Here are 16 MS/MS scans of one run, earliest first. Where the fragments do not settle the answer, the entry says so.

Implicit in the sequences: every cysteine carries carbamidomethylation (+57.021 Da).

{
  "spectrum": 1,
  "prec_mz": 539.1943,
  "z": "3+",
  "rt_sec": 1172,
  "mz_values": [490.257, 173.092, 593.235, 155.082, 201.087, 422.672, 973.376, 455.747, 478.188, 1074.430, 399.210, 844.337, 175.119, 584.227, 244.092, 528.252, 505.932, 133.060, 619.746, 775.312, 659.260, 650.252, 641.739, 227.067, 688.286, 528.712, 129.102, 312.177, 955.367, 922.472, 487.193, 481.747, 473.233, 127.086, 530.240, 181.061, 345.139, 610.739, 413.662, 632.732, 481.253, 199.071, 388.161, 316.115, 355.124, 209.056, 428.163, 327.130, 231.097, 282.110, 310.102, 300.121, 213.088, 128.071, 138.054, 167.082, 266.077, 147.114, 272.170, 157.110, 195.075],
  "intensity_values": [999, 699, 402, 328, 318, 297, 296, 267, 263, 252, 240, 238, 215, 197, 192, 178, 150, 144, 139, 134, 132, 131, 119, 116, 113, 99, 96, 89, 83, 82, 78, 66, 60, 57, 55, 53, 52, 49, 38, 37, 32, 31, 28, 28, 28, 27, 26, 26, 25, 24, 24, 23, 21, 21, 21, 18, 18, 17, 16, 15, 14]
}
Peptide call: AEDQTES[Phospho]SCESHR [very high]
From protein: Multiple myeloma tumor-associated protein 2 (MMTAG2, Q9BU76)
Protein positions: 171-183
Residues the ladder does not order: A1-E2, Q4-S7
What each peak is: 157.110: y1-H2O+; 173.092: a2+; 175.119: y1+; 201.087: b2+; 213.088: internal TE-H2O; 231.097: internal TE; 244.092: internal DQ; 312.177: y2+; 316.115: b3+; 327.130: internal DQT-H2O; 345.139: internal DQT; 388.161: y6++; 399.210: y3+; 422.672: y7-H3PO4++; 487.193: y8-H3PO4++; 528.252: y4+; 659.260: y11-H3PO4++; 688.286: y5+; 775.312: y6+; 844.337: y7-H3PO4+; 973.376: y8-H3PO4+; 1074.430: y9-H3PO4+

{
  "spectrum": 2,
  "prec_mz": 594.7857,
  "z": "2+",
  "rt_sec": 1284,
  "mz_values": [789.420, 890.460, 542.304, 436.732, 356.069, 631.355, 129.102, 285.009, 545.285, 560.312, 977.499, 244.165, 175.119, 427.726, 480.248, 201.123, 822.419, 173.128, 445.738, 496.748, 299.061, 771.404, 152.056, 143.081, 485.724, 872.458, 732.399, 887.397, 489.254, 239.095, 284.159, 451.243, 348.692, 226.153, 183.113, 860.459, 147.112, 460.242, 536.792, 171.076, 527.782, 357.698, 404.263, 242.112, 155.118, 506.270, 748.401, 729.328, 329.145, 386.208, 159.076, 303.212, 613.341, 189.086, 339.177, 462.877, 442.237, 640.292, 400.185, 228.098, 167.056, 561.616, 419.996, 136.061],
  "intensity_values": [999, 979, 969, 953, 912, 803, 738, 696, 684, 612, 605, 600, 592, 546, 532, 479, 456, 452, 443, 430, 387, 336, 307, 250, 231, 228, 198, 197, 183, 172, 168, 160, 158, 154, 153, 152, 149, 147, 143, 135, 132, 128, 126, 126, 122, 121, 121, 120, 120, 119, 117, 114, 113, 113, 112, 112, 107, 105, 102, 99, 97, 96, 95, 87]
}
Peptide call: ISTGTASS[Phospho]TKR [moderate]; ISTGTAS[Phospho]STKR [very low]
The doubt is over which residue is modified.
From protein: Cytospin-A (SPECC1L, Q69YQ0)
Protein positions: 100-110
What each peak is, taking the likeliest candidate: 173.128: a2+; 175.119: y1+; 183.113: b2-H2O+; 201.123: b2+; 284.159: b3-H2O+; 303.212: y2+; 404.263: y3+; 445.738: y9-H3PO4++; 460.242: b5+; 485.724: y9-H2O++; 489.254: y10-H3PO4++; 560.312: y5-H3PO4+; 631.355: y6-H3PO4+; 729.328: y6+; 732.399: y7-H3PO4+; 789.420: y8-H3PO4+; 887.397: y8+; 890.460: y9-H3PO4+; 977.499: y10-H3PO4+

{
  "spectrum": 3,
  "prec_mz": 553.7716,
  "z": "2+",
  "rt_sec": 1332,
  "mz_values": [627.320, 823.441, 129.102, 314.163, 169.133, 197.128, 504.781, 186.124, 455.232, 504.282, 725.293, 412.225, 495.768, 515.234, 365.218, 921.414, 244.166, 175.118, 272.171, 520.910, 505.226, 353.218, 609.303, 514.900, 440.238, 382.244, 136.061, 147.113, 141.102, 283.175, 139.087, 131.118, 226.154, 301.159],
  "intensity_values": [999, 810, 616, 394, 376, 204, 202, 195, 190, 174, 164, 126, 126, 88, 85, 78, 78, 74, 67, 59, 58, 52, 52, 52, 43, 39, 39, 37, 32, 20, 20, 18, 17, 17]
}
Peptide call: GKPVPTQGS[Phospho]R [low]; GKPVPT[Phospho]QGSR [very low]
The doubt is over which residue is modified.
What each peak is, taking the likeliest candidate: 169.133: internal PV-CO; 175.118: y1+; 186.124: b2+; 197.128: internal PV; 226.154: internal KP; 283.175: b3+; 301.159: y3-H3PO4+; 314.163: y6-H3PO4++; 365.218: b4-NH3+; 382.244: b4+; 412.225: y8-H3PO4++; 504.781: p-H3PO4++; 627.320: y6-H3PO4+; 725.293: y6+; 823.441: y8-H3PO4+; 921.414: y8+

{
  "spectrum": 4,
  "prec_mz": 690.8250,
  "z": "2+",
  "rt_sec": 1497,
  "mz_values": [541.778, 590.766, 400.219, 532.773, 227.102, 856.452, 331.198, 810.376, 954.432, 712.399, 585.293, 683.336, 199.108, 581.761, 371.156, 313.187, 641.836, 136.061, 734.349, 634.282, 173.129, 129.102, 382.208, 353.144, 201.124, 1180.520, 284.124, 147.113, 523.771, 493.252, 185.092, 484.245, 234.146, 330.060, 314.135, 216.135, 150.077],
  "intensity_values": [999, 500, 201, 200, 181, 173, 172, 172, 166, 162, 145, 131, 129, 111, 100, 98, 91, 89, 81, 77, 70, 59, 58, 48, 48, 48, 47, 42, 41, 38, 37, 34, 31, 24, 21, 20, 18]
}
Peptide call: none found

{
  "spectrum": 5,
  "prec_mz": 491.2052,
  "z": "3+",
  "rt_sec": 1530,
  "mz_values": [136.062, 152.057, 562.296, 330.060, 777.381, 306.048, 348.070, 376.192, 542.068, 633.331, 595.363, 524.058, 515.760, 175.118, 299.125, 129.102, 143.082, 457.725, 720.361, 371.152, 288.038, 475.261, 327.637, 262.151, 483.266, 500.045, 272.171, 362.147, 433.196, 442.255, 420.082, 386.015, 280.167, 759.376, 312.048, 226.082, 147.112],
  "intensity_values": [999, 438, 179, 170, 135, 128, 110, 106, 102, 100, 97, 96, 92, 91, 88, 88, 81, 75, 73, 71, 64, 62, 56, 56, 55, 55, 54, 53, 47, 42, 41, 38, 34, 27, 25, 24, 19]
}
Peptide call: S[Phospho]MTSAHGSASVNSR [low]; SMTS[Phospho]AHGSASVNSR [very low]; SMT[Phospho]SAHGSASVNSR [very low]
The doubt is over which residue is modified.
From protein: Centrosomal protein of 170 kDa (CEP170, Q5SW79)
Protein positions: 1216-1229
What each peak is, taking the likeliest candidate: 175.118: y1+; 262.151: y2+; 299.125: b6-H3PO4++; 327.637: b7-H3PO4++; 371.152: b8-H3PO4++; 376.192: y3+; 457.725: y9++; 475.261: y4+; 562.296: y5+; 633.331: y6+; 720.361: y7+; 759.376: y8-H2O+; 777.381: y8+

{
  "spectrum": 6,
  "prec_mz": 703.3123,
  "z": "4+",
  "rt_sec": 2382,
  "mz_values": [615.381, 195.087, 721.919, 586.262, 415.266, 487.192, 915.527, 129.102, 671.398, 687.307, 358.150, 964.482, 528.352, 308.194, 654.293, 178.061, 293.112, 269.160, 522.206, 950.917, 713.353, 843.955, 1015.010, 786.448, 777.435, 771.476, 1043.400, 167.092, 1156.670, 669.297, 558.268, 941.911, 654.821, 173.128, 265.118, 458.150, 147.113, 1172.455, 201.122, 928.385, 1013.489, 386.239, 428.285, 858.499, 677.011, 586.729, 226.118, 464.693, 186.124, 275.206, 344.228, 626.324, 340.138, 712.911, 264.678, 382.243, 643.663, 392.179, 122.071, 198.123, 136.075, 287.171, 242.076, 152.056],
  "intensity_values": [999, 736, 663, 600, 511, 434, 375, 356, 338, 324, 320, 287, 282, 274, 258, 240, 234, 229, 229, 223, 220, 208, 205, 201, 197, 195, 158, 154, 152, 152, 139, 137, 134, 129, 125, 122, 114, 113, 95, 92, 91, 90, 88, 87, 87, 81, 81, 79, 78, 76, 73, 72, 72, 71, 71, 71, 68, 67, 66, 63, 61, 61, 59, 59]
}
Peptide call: GHYEVTGS[Phospho]DDETGKLQGSGVSLAS[Phospho]KK [high]
From protein: Neuroblast differentiation-associated protein AHNAK (AHNAK, Q09666)
Protein positions: 5834-5859
Residues the ladder does not order: G1-H2, G7-Q16, G17-V20, L22-S24
What each peak is: 129.102: y1-H2O+; 136.075: immonium Y; 147.113: y1+; 167.092: a2+; 173.128: internal VT-CO; 186.124: internal GK; 195.087: b2+; 201.122: internal VT; 264.678: y5-H3PO4++; 265.118: internal YE-CO; 269.160: internal TGK-H2O; 275.206: y2+; 287.171: internal TGK; 293.112: internal YE; 308.194: y6-H3PO4++; 340.138: b3-H2O+; 344.228: y3-H3PO4+; 358.150: b3+; 386.239: y8-H3PO4++; 392.179: internal YEV; 415.266: y4-H3PO4+; 464.693: b9-H3PO4++; 487.192: b4+; 522.206: b10-H3PO4++; 528.352: y5-H3PO4+; 558.268: a5+; 586.262: b5+; 586.729: b11-H3PO4++; 615.381: y6-H3PO4+; 626.324: y5+; 669.297: b6-H2O+; 671.398: y14-H3PO4++; 687.307: b6+; 713.353: y6+; 721.919: y15-H3PO4++; 771.476: y8-H3PO4+; 786.448: y16-H3PO4++; 843.955: y17-H3PO4++; 858.499: y9-H3PO4+; 915.527: y10-H3PO4+; 928.385: b9-H3PO4+; 950.917: b19-H3PO4++; 1013.489: y10+; 1043.400: b10-H3PO4+; 1156.670: y12-H3PO4+; 1172.455: b11-H3PO4+

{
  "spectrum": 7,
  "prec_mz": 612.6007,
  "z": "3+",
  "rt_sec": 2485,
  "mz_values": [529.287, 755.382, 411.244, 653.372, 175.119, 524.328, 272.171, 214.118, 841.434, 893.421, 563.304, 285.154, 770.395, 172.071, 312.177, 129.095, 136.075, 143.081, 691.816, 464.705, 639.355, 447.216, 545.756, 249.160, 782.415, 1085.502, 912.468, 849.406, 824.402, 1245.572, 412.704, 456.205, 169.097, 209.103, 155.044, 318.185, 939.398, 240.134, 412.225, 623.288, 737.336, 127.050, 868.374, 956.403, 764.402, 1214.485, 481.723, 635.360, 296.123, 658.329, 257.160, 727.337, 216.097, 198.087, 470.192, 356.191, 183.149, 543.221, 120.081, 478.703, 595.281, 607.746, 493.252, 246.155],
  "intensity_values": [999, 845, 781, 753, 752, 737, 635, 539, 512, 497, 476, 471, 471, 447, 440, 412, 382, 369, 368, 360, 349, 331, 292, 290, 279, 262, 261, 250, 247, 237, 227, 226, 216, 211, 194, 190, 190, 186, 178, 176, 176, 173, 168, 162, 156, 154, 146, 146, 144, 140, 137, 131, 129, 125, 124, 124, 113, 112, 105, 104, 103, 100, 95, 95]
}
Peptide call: GNLAHCYS[Phospho]AEELVHR [very high]
From protein: Homeobox protein Hox-A11 (HOXA11, P31270)
Protein positions: 77-91
Residues the ladder does not order: G1-N2, C6-A9
What each peak is: 136.075: immonium Y; 155.044: b2-NH3+; 172.071: b2+; 175.119: y1+; 257.160: a3+; 285.154: b3+; 312.177: y2+; 318.185: y5-H2O++; 356.191: b4+; 411.244: y3+; 478.703: b9-H3PO4++; 493.252: b5+; 524.328: y4+; 543.221: b10-H3PO4++; 607.746: b11-H3PO4++; 623.288: y10-H3PO4++; 635.360: y5-H2O+; 653.372: y5+; 691.816: y11-H3PO4++; 727.337: y12-H3PO4++; 764.402: y6-H2O+; 782.415: y6+; 956.403: b9-H3PO4+; 1214.485: b11-H3PO4+; 1245.572: y10-H3PO4+

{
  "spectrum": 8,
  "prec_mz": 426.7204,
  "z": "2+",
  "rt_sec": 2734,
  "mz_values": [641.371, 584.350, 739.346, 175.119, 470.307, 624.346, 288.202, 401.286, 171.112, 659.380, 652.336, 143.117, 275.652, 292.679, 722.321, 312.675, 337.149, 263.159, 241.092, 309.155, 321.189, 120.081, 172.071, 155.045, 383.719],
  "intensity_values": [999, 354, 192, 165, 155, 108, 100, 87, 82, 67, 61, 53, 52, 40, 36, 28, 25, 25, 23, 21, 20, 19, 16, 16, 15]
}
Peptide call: LGNS[Phospho]LLR [very high]
From protein: Nuclear mitotic apparatus protein 1 (NUMA1, Q14980)
Protein positions: 2059-2065
Residues the ladder does not order: N3-S4
What each peak is: 143.117: a2+; 171.112: b2+; 172.071: internal GN; 175.119: y1+; 288.202: y2+; 292.679: y5-H3PO4++; 321.189: y6-H3PO4++; 401.286: y3+; 470.307: y4-H3PO4+; 584.350: y5-H3PO4+; 641.371: y6-H3PO4+; 722.321: y6-NH3+; 739.346: y6+

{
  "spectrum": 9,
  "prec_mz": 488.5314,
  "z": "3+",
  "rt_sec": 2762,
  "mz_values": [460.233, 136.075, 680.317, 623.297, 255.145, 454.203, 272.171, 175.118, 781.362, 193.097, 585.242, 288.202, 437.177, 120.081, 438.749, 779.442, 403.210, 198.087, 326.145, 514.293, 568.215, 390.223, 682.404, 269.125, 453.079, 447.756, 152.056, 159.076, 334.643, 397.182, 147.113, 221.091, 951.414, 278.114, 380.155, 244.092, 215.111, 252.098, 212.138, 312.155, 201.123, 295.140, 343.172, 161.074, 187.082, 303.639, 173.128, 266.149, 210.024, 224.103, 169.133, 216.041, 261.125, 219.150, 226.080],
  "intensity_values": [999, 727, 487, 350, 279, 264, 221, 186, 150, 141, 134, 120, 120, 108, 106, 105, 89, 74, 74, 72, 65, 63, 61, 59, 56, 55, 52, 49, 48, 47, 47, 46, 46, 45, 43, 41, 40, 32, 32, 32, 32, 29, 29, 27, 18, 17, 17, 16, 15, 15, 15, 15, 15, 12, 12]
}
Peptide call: GAS[Phospho]QAGMTGYGMPR [very high]
Residues the ladder does not order: G1-M7
What each peak is: 136.075: immonium Y; 159.076: internal TG; 175.118: y1+; 193.097: internal GY-CO; 198.087: b3-H3PO4+; 221.091: internal GY; 255.145: y2-NH3+; 272.171: y2+; 278.114: internal GYG; 303.639: y5-NH3++; 312.155: y5++; 326.145: b4-H3PO4+; 397.182: b5-H3PO4+; 403.210: y3+; 454.203: b6-H3PO4+; 460.233: y4+; 585.242: b7-H3PO4+; 623.297: y5+; 680.317: y6+; 781.362: y7+; 951.414: y9-H2O+

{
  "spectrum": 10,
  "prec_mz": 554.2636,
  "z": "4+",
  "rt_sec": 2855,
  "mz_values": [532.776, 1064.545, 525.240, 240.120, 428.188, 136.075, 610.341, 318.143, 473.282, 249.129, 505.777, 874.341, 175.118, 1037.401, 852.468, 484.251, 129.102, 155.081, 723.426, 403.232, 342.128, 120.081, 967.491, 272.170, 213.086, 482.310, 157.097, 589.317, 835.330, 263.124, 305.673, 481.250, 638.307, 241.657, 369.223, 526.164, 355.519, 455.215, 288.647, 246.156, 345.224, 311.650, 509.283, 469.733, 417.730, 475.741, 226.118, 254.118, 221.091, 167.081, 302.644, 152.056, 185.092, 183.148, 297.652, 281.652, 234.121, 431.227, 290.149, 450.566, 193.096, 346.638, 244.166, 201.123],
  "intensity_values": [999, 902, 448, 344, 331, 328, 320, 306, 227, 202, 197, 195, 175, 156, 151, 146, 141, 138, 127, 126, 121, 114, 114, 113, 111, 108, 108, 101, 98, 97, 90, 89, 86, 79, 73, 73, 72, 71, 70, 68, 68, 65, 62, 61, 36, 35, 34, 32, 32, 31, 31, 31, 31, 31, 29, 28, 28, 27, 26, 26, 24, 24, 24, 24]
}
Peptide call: DRSS[Phospho]PPPGYIPDELHQVAR [moderate]; DRS[Phospho]SPPPGYIPDELHQVAR [very low]
The doubt is over which residue is modified.
From protein: Mitogen-activated protein kinase kinase kinase 2 (MAP3K2, Q9Y2U5)
Protein positions: 161-179
What each peak is, taking the likeliest candidate: 136.075: immonium Y; 155.081: internal PG; 175.118: y1+; 185.092: internal PD-CO; 193.096: internal GY-CO; 213.086: internal PD; 221.091: internal GY; 246.156: y2+; 263.124: b5-H3PO4++; 305.673: y5++; 311.650: b6-H3PO4++; 318.143: internal PGY; 342.128: internal PDE; 345.224: y3+; 355.519: y9+++; 417.730: y7-H2O++; 428.188: b4-H3PO4+; 431.227: internal PGYI; 455.215: internal IPDE; 473.282: y4+; 475.741: y8-NH3++; 484.251: y8++; 525.240: b5-H3PO4+; 526.164: b4+; 532.776: y9++; 589.317: y10++; 610.341: y5+; 723.426: y6+; 852.468: y7+; 874.341: b8+; 967.491: y8+; 1037.401: b9+; 1064.545: y9+

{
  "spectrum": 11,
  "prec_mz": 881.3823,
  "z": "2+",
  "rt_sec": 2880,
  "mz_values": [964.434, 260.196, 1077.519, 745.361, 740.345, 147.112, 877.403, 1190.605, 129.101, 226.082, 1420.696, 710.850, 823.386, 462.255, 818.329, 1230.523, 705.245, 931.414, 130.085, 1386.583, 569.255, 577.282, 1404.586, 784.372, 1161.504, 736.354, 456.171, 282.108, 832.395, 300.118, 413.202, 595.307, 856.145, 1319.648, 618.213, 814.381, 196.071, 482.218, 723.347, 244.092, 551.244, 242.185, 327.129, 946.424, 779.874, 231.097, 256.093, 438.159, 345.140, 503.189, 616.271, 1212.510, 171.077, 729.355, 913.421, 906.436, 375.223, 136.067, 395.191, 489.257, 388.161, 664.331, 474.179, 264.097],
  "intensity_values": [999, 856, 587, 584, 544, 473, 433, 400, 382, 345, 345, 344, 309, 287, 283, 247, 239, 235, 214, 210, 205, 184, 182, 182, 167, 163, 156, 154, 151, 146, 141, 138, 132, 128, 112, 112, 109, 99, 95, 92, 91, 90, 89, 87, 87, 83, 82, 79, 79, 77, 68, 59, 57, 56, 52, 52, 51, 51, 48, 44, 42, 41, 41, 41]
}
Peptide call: SSS[Phospho]TELLSHYDSDIK [high]; S[Phospho]SSTELLSHYDSDIK [very low]
The doubt is over which residue is modified.
From protein: Rho GTPase-activating protein 15 (ARHGAP15, Q53QZ3)
Protein positions: 210-224
Residues the ladder does not order: S1-S3
What each peak is, taking the likeliest candidate: 129.101: y1-H2O+; 130.085: y1-NH3+; 147.112: y1+; 231.097: internal TE; 242.185: y2-H2O+; 244.092: b3-H3PO4+; 260.196: y2+; 345.140: b4-H3PO4+; 375.223: y3+; 388.161: internal SHY; 462.255: y4+; 474.179: b5-H3PO4+; 503.189: internal SHYD; 577.282: y5+; 710.850: y12++; 740.345: y6+; 745.361: y13-H3PO4++; 832.395: p-H3PO4++; 877.403: y7+; 946.424: y8-H2O+; 964.434: y8+; 1077.519: y9+; 1190.605: y10+; 1319.648: y11+; 1404.586: b13-H3PO4+; 1420.696: y12+

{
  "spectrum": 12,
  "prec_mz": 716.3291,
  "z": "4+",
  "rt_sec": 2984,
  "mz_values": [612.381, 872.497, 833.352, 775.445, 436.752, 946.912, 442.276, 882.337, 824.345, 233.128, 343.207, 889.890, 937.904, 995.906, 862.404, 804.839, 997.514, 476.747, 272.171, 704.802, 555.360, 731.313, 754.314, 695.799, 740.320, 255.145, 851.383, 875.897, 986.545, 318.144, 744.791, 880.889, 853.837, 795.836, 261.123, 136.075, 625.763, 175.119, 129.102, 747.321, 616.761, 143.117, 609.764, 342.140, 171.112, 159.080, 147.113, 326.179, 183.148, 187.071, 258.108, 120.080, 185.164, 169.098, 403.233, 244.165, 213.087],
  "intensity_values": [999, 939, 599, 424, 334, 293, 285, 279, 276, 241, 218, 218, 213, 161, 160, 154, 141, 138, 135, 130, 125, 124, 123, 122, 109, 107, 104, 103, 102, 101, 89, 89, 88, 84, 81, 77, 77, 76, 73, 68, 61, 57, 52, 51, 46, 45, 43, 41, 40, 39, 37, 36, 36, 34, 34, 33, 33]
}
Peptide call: TGS[Phospho]GGPGNHPHGPDASAEGLNPYGLVAPR [high]; T[Phospho]GSGGPGNHPHGPDASAEGLNPYGLVAPR [very low]
The doubt is over which residue is modified.
From protein: Fermitin family homolog 3 (FERMT3, Q86UX7)
Protein positions: 482-510
Residues the ladder does not order: T1-E18
What each peak is, taking the likeliest candidate: 136.075: immonium Y; 143.117: internal GL-CO; 169.098: internal AP; 171.112: internal GL; 175.119: y1+; 187.071: internal DA; 213.087: internal PD; 233.128: internal PY-CO; 255.145: y2-NH3+; 258.108: internal AEG; 261.123: internal PY; 272.171: y2+; 318.144: internal PYG; 326.179: y3-NH3+; 342.140: b5-H3PO4+; 343.207: y3+; 436.752: y8++; 442.276: y4+; 555.360: y5+; 612.381: y6+; 625.763: b14-H3PO4++; 704.802: b16-H3PO4++; 740.320: b17-H3PO4++; 744.791: b16-H2O++; 747.321: b9-H3PO4+; 775.445: y7+; 804.839: b18-H3PO4++; 833.352: b19-H3PO4++; 853.837: b18++; 872.497: y8+; 882.337: b19++; 889.890: b20-H3PO4++; 946.912: b21-H3PO4++; 986.545: y9+; 995.906: b21++

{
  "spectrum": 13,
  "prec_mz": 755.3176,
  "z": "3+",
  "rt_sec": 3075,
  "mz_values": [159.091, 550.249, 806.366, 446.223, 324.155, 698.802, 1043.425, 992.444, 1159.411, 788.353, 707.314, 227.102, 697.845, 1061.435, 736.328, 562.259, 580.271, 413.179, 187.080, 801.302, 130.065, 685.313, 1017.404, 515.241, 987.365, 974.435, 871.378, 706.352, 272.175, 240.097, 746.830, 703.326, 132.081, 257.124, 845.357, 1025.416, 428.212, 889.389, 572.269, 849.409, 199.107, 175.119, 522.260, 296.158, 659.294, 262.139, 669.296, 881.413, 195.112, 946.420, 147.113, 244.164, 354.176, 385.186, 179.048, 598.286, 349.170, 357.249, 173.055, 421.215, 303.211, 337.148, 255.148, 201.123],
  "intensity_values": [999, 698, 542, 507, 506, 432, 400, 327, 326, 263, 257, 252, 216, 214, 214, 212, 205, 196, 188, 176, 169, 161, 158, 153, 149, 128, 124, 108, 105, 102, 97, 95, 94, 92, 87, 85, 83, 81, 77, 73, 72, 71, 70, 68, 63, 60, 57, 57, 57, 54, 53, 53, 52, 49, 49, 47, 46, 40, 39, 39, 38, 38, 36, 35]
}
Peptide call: QQPPEPEWIGDGESTS[Phospho]PSDK [high]
From protein: ATP-binding cassette sub-family F member 1 (ABCF1, Q8NE71)
Protein positions: 7-26
Residues the ladder does not order: P4-E5, P6-E7, G10-D11, G12-E13, S14-S16
What each peak is: 147.113: y1+; 159.091: immonium W; 173.055: internal GD; 195.112: internal PP; 199.107: internal PE-CO; 227.102: internal PE; 240.097: b2-NH3+; 257.124: b2+; 262.139: y2+; 324.155: internal PPE; 337.148: b3-NH3+; 349.170: y3+; 354.176: b3+; 413.179: internal PEW; 428.212: y4-H2O+; 446.223: y4+; 515.241: y5-H3PO4+; 550.249: internal PPEPE; 562.259: b5-H2O+; 580.271: b5+; 703.326: y7-H3PO4+; 736.328: internal PPEPEW; 788.353: b7-H2O+; 801.302: y7+; 806.366: b7+; 889.389: y9-H3PO4+; 974.435: b8-H2O+; 987.365: y9+; 992.444: b8+; 1061.435: y11-H3PO4+; 1159.411: y11+

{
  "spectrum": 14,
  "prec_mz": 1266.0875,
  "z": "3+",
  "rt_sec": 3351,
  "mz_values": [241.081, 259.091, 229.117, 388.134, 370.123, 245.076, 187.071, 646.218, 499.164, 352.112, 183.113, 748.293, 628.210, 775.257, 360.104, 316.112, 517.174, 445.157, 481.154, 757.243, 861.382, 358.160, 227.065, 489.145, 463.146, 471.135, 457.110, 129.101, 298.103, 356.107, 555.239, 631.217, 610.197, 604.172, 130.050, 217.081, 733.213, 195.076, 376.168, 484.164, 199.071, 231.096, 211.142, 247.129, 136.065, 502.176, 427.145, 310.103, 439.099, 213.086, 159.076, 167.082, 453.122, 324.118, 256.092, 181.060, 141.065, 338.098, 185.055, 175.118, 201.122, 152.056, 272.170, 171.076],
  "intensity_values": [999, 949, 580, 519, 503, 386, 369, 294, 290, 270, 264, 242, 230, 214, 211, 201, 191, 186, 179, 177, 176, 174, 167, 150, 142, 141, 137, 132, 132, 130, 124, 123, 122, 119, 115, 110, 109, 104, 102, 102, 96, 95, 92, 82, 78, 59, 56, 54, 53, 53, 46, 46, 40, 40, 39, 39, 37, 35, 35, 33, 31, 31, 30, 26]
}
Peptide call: unknown

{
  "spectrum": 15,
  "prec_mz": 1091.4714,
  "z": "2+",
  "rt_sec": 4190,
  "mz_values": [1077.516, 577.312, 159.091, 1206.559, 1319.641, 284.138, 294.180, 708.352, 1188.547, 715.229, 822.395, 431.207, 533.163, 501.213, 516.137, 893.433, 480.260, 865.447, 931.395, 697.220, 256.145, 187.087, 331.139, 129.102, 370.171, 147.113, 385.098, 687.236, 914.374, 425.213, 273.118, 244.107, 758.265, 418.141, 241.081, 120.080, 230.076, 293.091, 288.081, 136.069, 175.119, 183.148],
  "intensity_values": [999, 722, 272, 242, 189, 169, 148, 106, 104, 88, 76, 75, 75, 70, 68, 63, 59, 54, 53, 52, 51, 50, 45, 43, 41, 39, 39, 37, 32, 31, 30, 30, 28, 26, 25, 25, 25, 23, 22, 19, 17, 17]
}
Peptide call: no peptide assigned

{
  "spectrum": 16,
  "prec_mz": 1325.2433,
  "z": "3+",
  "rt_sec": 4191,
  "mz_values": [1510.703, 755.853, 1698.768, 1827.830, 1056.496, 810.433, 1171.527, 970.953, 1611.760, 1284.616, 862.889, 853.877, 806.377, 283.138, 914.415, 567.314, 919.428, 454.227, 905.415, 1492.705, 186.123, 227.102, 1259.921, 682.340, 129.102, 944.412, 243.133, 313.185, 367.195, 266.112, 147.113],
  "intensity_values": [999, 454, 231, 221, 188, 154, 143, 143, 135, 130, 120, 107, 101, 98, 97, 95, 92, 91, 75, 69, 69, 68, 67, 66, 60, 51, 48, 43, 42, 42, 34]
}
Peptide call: NVS[Phospho]TGSAENEEKS[Phospho]EVQAIIESTPELDMDKDLSGYK [very low]; NVS[Phospho]TGS[Phospho]AENEEKSEVQAIIESTPELDMDKDLSGYK [very low]; NVSTGS[Phospho]AENEEKS[Phospho]EVQAIIESTPELDMDKDLSGYK [very low]; NVS[Phospho]T[Phospho]GSAENEEKSEVQAIIESTPELDMDKDLSGYK [very low]
The doubt is over which residue is modified.
What each peak is, taking the likeliest candidate: 129.102: y1-H2O+; 147.113: y1+; 186.123: a2+; 227.102: internal PE; 243.133: internal IE; 283.138: b3-H3PO4+; 313.185: internal QAI; 367.195: y3+; 454.227: y4+; 567.314: y5+; 682.340: y6+; 755.853: y13++; 806.377: y14++; 810.433: y7+; 905.415: y16-H2O++; 914.415: y16++; 970.953: y17++; 1056.496: y9+; 1171.527: y10+; 1284.616: y11+; 1492.705: y13-H2O+; 1510.703: y13+; 1611.760: y14+; 1698.768: y15+; 1827.830: y16+

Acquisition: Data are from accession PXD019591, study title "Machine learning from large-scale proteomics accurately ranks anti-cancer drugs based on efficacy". Derived from Homo sapiens. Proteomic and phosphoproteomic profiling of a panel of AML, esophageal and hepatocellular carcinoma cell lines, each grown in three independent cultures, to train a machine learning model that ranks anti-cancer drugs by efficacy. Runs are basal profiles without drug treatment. Sample details: material: cancer cell line. Digestion was done with trypsin. The instrument in this experiment was Q Exactive Plus.